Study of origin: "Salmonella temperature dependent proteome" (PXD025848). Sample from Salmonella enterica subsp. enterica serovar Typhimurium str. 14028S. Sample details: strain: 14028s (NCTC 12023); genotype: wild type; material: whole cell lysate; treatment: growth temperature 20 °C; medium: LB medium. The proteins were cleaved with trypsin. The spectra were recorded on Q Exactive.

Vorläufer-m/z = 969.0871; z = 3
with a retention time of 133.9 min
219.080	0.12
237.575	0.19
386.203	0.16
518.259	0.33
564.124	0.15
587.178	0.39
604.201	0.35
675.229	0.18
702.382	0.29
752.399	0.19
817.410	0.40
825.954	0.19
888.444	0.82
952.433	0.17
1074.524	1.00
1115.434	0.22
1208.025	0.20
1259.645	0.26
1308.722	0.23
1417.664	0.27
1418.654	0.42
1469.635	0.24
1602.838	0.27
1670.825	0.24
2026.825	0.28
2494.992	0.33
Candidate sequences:
  (+42.01)-SDMNNPSDENTGALDDLWADALNEQK, 0.90
Modifications: acetylation on the N-terminus | Calculated mass: 2904.2356 Da | Explained intensity: 51% | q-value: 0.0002 | Residues the ladder does not order: S1-N5, P6-L14, D15-L17, A21-L22, N23-K26
Ion assignments: 386.203: y3-H2O | 518.259: y4 | 587.178: b5-NH3 | 604.201: b5 | 702.382: y6 | 817.410: y7 | 888.444: y8 | 1074.524: y9 | 1417.664: y12